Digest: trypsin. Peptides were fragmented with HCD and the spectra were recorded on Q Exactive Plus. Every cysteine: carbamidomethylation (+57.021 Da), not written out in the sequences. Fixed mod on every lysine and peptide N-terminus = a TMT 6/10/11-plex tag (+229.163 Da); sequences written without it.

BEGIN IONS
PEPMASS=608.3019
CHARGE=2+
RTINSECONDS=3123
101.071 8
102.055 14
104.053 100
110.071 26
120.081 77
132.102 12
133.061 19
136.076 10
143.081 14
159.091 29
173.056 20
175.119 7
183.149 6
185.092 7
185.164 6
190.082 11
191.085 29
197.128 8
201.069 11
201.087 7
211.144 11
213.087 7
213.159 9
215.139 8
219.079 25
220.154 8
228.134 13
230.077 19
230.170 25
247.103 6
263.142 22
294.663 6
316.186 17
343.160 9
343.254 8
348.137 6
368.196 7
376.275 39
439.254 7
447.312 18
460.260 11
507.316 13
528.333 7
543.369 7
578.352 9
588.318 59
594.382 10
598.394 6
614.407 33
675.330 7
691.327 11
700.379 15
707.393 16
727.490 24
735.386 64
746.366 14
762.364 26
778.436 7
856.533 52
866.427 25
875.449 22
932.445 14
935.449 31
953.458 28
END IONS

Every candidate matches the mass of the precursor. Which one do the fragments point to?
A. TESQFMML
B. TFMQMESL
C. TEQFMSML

TEQFMSML, candidate C.

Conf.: near certain
Fragment matches:
imm M 104.053
imm F 120.081
b4 735.386
b3 588.318
b6-H2O 935.449
b6 953.458
whole tag 230.170
b5 866.427
y2 263.142
a4 707.393
imm E 102.055
y1 132.102
b2 460.260
imm Q 101.071